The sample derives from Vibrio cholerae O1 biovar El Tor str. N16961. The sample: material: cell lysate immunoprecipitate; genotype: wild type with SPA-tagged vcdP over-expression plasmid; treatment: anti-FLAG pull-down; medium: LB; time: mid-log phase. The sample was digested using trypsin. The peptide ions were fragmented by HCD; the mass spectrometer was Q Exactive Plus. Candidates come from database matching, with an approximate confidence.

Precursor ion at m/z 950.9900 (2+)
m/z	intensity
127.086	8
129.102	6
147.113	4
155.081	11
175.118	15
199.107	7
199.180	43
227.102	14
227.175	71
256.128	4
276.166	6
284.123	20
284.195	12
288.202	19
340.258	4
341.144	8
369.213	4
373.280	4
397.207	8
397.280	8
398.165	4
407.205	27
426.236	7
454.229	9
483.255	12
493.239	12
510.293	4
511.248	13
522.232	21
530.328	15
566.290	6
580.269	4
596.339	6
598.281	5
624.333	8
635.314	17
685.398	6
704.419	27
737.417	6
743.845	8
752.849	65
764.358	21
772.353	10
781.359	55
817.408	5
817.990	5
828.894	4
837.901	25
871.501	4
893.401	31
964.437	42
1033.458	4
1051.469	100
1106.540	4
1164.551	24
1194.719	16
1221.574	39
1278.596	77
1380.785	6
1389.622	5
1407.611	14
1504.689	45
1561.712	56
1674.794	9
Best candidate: LLIGPEGGLSAEEIDMTR
P(correct): 99%
Modifications: none; Formula: C81H137N21O29S; Monoisotopic mass: 1899.9612 Da; Error: +2.2 ppm; Intensity explained: 81%; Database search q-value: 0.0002; Precursor neutral mass: 1899.965 Da
Labelled peaks: 175.118 = y1+; 276.166 = y2+; 407.205 = y3+; 522.232 = y4+; 635.314 = y5+; 764.358 = y6+; 893.401 = y7+; 964.437 = y8+; 1051.469 = y9+; 1164.551 = y10+; 1221.574 = y11+; 1278.596 = y12+; 1504.689 = y14+; 752.849 = y14++; 1561.712 = y15+; 781.359 = y15++; 1674.794 = y16+; 837.901 = y16++; 227.175 = b2+; 340.258 = b3+; 397.280 = b4+; 737.417 = b8+; 1033.458 = y9-H2O+; 1389.622 = y13-H2O+; 743.845 = y14-H2O++; 772.353 = y15-H2O++; 828.894 = y16-H2O++; 199.180 = a2+; 127.086 = int. GP-CO; 155.081 = int. GP; 199.107 = int. PE-CO; 227.102 = int. PE; 284.123 = int. GPE; 284.195 = int. LIG; 341.144 = int. GPEG; 397.207 = int. IGPE; 454.229 = int. PEGGL